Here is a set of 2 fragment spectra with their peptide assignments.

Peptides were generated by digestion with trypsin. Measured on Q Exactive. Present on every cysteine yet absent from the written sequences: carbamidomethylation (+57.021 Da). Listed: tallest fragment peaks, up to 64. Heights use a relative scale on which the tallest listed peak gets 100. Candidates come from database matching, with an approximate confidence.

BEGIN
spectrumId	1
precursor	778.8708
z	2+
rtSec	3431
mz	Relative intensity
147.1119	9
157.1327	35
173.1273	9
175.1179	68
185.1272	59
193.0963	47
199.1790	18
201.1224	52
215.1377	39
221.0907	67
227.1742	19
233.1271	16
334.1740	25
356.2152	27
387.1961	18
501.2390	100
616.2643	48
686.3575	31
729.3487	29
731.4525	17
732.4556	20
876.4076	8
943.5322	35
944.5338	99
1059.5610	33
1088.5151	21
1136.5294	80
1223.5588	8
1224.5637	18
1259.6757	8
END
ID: GYLSPYFIN(deam)NPDR
ID confidence: very likely
Peak annotations: 173.1273 = int LS-CO, 175.1179 = y_1, 193.0963 = a_2, 201.1224 = int LS, 221.0907 = b_2, 334.1740 = b_3, 387.1961 = y_3, 501.2390 = y_4, 616.2643 = y_5, 729.3487 = y_6, 876.4076 = y_7, 1136.5294 = y_9, 1223.5588 = y_10

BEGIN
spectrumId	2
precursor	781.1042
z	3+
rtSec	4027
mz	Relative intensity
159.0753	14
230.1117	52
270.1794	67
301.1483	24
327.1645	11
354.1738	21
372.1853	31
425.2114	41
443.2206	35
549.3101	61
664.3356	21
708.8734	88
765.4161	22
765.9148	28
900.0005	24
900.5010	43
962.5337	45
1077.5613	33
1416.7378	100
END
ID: TGAAAAVGLVLPELN(deam)GKLDGFAVR selected as M+1
ID confidence: very likely
Peak annotations: 159.0753 = b_2, 230.1117 = b_3, 270.1794 = int VGL, 301.1483 = b_4, 354.1738 = b_5-H2O, 372.1853 = b_5, 425.2114 = b_6-H2O, 443.2206 = b_6, 549.3101 = y_5, 664.3356 = y_6, 708.8734 = y_13++, 765.4161 = y_14++, 765.9148 = y_14++ iso1, 900.0005 = y_17++, 900.5010 = y_17++ iso1, 962.5337 = y_9, 1077.5613 = y_10, 1416.7378 = y_13